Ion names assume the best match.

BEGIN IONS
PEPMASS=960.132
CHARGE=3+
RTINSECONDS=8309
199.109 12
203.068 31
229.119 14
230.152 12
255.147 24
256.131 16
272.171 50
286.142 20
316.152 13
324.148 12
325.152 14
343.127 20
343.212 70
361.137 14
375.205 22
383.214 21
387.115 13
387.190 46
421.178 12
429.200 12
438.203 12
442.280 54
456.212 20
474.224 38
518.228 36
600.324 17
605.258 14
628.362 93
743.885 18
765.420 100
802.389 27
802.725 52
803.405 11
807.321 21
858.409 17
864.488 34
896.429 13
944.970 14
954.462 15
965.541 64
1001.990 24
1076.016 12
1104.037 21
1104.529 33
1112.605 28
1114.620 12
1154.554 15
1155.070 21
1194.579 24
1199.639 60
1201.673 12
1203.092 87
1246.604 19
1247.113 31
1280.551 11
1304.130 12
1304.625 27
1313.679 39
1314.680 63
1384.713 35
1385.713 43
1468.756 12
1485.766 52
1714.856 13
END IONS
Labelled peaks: int(PT) at 199.109, int(DS) at 203.068, int(LD) at 229.119, y2-NH3 at 255.147, int(PTG) at 256.131, y2 at 272.171, int(GLD) at 286.142, int(LDS) at 316.152, int(HW) at 324.148, y3 at 343.212, y6++ at 383.214, b4 at 387.190, int(TGFD) at 421.178, y4 at 442.280, b5-H2O at 456.212, b5 at 474.224, int(PTGFD) at 518.228, y10++ at 600.324, int(PTGFDS) at 605.258, y5 at 628.362, y6 at 765.420, b9-H2O at 858.409, y7 at 864.488, parent-NH3+++ at 954.462, y8 at 965.541, y18++ at 1001.990, y20++ at 1104.037, y9 at 1112.605, y21++ at 1154.554, y22-NH3++ at 1194.579, y10 at 1199.639, y22++ at 1203.092, y23++ at 1246.604, y23++ M+1 at 1247.113, b13 at 1280.551, y24++ at 1304.130, y24++ M+1 at 1304.625, y11 at 1313.679, y12 at 1384.713, y12 M+1 at 1385.713, y13-NH3 at 1468.756, y13 at 1485.766
Call: TGLDSPTGFDSSDITANSFTVHWVAPR - 0.99
Modifications: none
Cleavages seen: 19 of 26
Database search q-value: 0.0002
Protein match: Fibronectin (Fn1, P11276)
Protein's organism: Mus musculus
Neutral mass: 2877.374 Da

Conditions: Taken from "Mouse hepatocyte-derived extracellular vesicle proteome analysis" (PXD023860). The biological source of the sample is Mus musculus. Study of the proteome of extracellular vesicles released by wild-type mouse AML12 hepatocytes, examining fibronectin (FN1) as an EV constituent. EVs were purified from serum-free conditioned medium by differential ultracentrifugation and analysed by shotgun proteomics; no comparison groups are present in the deposited runs. Recorded for this sample: strain: AML12; material: extracellular vesicles from hepatocyte conditioned medium; genotype: wild type; medium: serum-free medium; time: 48 h conditioning; extract: ultracentrifugation EV pellet. Digestion was done with trypsin. Recorded on Q Exactive.